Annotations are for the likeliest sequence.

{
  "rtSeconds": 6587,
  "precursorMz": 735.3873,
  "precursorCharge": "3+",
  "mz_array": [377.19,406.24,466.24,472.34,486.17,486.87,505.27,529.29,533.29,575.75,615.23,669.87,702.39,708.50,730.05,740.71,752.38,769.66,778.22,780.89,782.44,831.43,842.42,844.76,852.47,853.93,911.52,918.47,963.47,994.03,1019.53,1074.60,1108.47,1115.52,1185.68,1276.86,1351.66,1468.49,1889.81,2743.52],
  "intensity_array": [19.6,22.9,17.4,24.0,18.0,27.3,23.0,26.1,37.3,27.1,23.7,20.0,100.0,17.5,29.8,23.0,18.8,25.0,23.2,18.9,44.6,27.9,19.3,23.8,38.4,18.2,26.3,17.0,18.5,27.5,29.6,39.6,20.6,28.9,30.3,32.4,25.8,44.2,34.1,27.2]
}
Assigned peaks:
- y6, 702.39
- y7, 831.43
- y8, 918.47
- y9, 1019.53
- b7, 782.44
- b9^2, 529.29
Proposed peptide: ALLSHFLQFQTSEGIPIM[Oxidation]R
How sure: 70%
Close rivals: ALLSHFLQFQTSEGIP[Oxidation]IMR (confidence 15%); none of these (confidence 15%)
The fragments leave the site open.
Protein: CD109 antigen (CD109, Q6YHK3) | Residues: 1148-1166

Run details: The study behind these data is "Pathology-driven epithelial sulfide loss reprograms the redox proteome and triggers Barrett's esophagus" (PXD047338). The sample is from Homo sapiens. Experimental condition: material: esophageal biopsy. Protease used: trypsin. What were the spectra measured on? timsTOF Pro 2.